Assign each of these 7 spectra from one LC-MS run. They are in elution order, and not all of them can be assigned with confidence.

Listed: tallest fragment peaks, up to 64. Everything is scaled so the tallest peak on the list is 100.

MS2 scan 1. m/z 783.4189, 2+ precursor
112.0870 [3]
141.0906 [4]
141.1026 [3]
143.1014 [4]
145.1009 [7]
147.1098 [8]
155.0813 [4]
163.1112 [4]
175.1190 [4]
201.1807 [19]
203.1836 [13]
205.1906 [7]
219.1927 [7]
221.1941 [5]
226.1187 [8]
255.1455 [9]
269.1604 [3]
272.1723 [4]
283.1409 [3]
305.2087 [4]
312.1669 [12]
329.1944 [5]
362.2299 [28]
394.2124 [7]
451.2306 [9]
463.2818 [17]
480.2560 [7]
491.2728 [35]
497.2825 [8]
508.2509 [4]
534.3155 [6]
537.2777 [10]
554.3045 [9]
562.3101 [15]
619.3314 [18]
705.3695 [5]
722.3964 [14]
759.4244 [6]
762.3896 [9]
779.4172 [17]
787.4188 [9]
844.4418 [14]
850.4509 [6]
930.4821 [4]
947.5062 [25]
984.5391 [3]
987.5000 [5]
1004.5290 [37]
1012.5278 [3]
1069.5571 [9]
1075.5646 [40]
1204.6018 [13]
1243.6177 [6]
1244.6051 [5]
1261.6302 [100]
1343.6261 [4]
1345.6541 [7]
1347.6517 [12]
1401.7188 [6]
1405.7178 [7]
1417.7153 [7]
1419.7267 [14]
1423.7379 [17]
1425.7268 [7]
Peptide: (itraq8)-GEAGPAGPAGPAGPR
Confidence: confident, 99%
Other candidates: none found
PTMs: an iTRAQ 8-plex tag on the N-terminus | Matched intensity: 60%
Peak annotations: 112.09: immonium R-17; 155.08: GP internal; 175.12: y1; 226.12: AGP internal; 255.15: y2-17; 272.17: y2; 283.14: GPAG internal; 312.17: y3-17; 329.19: y3; 362.23: b1; 451.23: PAGPAG internal; 463.28: a2; 480.26: y5-17; 491.27: b2; 497.28: y5; 534.32: a3; 537.28: y6-17; 554.30: y6; 562.31: b3; 619.33: b4; 705.37: y8-17; 722.40: y8; 759.42: a6; 762.39: y9-17; 779.42: y9; 787.42: b6; 844.44: b7; 850.45: y10; 930.48: y11-17; 947.51: y11; 984.54: a9; 987.50: y12-17; 1004.53: y12; 1012.53: b9; 1069.56: b10; 1075.56: y13; 1204.60: y14

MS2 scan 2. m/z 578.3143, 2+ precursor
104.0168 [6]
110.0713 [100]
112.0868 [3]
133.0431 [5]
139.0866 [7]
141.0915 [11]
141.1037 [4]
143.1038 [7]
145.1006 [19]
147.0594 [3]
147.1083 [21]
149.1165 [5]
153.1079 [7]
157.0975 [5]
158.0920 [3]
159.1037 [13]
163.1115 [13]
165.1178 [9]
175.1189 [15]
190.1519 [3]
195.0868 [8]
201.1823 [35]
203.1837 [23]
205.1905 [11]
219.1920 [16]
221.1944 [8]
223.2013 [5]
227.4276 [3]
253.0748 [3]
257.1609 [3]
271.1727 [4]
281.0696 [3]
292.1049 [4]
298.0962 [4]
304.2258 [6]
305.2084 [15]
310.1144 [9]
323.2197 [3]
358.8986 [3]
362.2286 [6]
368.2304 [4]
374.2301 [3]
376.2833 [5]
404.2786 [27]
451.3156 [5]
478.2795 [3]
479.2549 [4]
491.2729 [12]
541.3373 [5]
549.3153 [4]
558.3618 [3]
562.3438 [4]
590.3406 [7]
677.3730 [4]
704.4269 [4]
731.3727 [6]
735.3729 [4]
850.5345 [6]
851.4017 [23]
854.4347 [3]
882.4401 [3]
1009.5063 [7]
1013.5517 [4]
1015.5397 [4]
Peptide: (itraq8)-C(pam)QAGFVR
Confidence: possible, 40%
Other candidates: something else (possible, 60%)
Peak annotations: 112.09: immonium R-17; 158.09: y1-17; 175.12: y1; 257.16: y2-17; 478.28: y4; 479.25: b1; 549.32: y5; 677.37: y6; 735.37: b4; 882.44: b5

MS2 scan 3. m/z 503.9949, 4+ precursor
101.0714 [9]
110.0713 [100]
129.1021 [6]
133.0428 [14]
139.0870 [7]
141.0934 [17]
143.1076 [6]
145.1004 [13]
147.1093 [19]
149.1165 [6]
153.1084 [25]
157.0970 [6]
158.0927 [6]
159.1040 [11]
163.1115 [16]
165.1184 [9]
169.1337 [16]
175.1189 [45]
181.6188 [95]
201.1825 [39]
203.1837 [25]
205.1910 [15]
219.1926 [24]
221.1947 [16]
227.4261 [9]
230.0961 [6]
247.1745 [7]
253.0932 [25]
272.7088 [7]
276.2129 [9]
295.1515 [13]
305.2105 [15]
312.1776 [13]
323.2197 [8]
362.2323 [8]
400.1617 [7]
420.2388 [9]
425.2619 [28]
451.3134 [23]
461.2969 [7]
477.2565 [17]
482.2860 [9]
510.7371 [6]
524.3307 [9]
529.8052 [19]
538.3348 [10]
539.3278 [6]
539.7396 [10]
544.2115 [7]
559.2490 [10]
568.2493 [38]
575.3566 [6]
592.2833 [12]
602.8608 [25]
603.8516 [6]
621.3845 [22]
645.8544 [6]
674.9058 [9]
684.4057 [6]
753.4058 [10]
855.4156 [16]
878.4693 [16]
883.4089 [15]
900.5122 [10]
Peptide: (itraq8)-DD(cam)GSFHDPC(cam)PVIHR
Confidence: possible, 40%
Other candidates: (itraq8)-D(cam)DGSFHDPC(cam)PVIHR (unlikely, 30%); something else (unlikely, 30%)
Too few site-determining ions to place the modification firmly.
Peak annotations for the leading candidate: 110.07: immonium H; 133.04: immonium C(cam); 158.09: y1-17; 175.12: y1; 295.15: y2-17; 305.21: tag ion; 312.18: y2; 400.16: FHD internal; 420.24: b1; 425.26: y3; 510.74: b6^2; 524.33: y4; 559.25: b7-18^2; 568.25: b7^2; 592.28: b2; 621.38: y5; 855.42: a5; 878.47: y7; 883.41: b5

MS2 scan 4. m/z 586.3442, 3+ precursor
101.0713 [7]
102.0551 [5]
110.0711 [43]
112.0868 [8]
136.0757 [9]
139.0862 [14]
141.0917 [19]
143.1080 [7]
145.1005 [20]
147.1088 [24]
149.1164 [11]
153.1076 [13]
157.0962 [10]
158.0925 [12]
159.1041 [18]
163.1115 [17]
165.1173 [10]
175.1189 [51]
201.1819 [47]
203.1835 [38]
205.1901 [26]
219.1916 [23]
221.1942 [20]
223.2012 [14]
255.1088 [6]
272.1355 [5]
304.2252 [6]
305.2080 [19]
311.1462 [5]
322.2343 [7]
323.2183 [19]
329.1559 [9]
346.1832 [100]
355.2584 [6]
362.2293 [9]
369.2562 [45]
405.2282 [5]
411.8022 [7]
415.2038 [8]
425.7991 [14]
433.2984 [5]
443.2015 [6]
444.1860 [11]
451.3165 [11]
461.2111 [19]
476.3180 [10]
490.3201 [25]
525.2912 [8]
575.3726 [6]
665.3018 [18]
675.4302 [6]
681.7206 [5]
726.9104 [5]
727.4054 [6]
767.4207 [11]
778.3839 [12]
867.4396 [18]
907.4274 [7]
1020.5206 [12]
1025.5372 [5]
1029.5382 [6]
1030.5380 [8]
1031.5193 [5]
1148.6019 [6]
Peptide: (itraq8)-K(itraq8)LEIGFN(deam)GNR
Confidence: confident, 99%
Other candidates: none found
PTMs: an iTRAQ 8-plex tag on the N-terminus, an iTRAQ 8-plex tag on K1 and deamidation on N7 | Matched intensity: 38% | From protein: Transmembrane 9 superfamily member (TM9SF3, A0A452EBK1)
Peak annotations: 102.06: immonium E; 112.09: immonium R-17; 158.09: y1-17; 175.12: y1; 272.14: y2-17; 329.16: y3-17; 346.18: y3; 369.26: b1^2; 425.80: b2^2; 443.20: y4-18; 444.19: y4-17; 461.21: y4; 490.32: b3^2; 575.37: b5^2; 665.30: y6; 778.38: y7; 907.43: y8; 1020.52: y9

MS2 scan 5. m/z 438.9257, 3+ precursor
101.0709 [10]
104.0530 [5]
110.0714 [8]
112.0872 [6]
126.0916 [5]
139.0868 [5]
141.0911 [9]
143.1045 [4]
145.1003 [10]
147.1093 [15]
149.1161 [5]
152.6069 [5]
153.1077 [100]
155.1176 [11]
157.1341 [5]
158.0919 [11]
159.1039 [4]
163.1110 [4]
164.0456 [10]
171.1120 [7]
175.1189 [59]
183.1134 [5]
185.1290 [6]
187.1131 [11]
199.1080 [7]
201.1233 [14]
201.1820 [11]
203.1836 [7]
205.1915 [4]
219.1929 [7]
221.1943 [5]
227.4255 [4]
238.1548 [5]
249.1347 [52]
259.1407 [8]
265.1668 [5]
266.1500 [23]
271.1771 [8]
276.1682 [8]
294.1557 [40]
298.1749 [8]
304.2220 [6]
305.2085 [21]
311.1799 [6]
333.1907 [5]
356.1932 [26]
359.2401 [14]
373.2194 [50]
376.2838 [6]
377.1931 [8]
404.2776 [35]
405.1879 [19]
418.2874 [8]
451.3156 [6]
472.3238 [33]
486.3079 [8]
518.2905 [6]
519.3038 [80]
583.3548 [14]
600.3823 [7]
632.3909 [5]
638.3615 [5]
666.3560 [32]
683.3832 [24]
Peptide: (itraq8)-VDLQS(-h2o)LPTR
Confidence: probable, 85%
Other candidates: something else (unlikely, 15%)
PTMs: an iTRAQ 8-plex tag on the N-terminus and dehydration on S5 | Matched intensity: 40% | From protein: Protein dpy-30 homolog (DPY30, A0A452FJT9)
Peak annotations: 101.07: immonium Q; 112.09: immonium R-17; 158.09: y1-17; 175.12: y1; 187.11: y3^2; 259.14: y2-17; 276.17: y2; 333.19: y6-18^2; 356.19: y3-17; 373.22: y3; 376.28: a1; 404.28: b1; 486.31: y4; 519.30: b2; 632.39: b3; 666.36: y6-17; 683.38: y6

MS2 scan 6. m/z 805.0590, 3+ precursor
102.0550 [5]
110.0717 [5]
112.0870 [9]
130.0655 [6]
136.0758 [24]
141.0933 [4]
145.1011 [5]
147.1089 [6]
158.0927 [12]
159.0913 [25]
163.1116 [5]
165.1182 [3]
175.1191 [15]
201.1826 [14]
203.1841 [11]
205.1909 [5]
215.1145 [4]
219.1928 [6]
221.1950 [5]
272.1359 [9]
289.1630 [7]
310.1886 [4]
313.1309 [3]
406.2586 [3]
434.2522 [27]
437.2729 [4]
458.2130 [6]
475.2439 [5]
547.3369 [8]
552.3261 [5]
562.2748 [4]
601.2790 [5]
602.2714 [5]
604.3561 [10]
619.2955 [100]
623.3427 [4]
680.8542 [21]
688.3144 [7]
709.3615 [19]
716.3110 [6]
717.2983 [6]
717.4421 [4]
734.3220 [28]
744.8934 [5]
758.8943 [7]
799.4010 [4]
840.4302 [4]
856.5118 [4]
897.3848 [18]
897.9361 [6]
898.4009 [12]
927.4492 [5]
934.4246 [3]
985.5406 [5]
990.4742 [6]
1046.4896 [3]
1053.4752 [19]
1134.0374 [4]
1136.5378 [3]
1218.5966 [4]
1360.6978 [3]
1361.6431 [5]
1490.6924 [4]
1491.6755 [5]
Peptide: (itraq8)-ELGLREENDGVYN(deam)GSWGGR
Confidence: confident, 99%
Other candidates: none found
PTMs: an iTRAQ 8-plex tag on the N-terminus and deamidation on N13 | Matched intensity: 75%
Peak annotations: 102.06: immonium E; 112.09: immonium R-17; 136.08: immonium Y; 158.09: y1-17; 159.09: immonium W; 175.12: y1; 215.11: y2-17; 272.14: y3-17; 289.16: y3; 406.26: a1; 434.25: b1; 437.27: b5^2; 458.21: y4-17; 475.24: y4; 547.34: b2; 562.27: y5; 601.28: y6-18; 602.27: y6-17; 604.36: b3; 619.30: y6; 623.34: b8^2; 680.85: b9^2; 709.36: b10^2; 716.31: y7-18; 717.30: y7-17; 717.44: b4; 734.32: y7; 758.89: b11^2; 799.40: precursor-17^3; 840.43: b12^2; 856.51: b5-17; 897.38: y8; 897.94: b13^2; 990.47: y18^2; 1053.48: y10; 1360.70: b9

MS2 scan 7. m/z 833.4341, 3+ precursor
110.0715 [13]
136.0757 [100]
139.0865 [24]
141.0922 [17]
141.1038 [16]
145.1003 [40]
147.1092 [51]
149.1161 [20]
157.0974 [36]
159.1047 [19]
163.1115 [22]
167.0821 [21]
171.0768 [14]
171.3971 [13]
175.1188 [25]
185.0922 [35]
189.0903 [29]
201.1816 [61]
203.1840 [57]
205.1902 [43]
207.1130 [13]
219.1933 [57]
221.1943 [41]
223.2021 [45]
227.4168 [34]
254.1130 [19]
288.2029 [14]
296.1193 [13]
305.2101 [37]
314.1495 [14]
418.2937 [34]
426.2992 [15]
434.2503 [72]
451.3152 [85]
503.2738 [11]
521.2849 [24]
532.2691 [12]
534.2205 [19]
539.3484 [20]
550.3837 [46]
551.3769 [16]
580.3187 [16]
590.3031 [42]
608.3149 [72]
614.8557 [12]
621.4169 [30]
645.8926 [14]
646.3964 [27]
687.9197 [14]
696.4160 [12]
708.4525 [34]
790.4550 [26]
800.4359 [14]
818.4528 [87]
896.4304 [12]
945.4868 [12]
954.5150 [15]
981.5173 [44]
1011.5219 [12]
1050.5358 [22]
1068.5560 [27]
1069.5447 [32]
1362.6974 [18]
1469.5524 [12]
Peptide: (itraq8)-ESSPLYSPSFSDSTSAVK(itraq8) picked at isotope +1
Confidence: confident, 99%
Other candidates: none found
PTMs: an iTRAQ 8-plex tag on the N-terminus and an iTRAQ 8-plex tag on K18 | Matched intensity: 43% | From protein: Microtubule associated protein 1B (MAP1B, A0A452EI94)
Peak annotations: 136.08: immonium Y; 305.21: tag ion; 434.25: b1; 451.32: y1; 503.27: b2-18; 521.28: b2; 534.22: PSFSD internal; 550.38: y2; 580.32: a3; 590.30: b3-18; 608.31: b3; 621.42: y3; 708.45: y4; 790.46: a5; 800.44: b5-18; 818.45: b5; 945.49: y15^2; 981.52: b6; 1050.54: b7-18; 1068.56: b7

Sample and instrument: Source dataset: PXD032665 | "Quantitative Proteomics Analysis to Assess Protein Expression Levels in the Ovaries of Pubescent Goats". Source species: Capra hircus. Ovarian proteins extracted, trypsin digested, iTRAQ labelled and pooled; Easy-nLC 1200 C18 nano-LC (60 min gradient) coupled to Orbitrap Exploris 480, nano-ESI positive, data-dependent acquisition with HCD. Recorded for this sample: strain: Anhui white goat; material: ovary; itraq mix: prepubertal and pubertal ovaries. Proteins were digested with trypsin.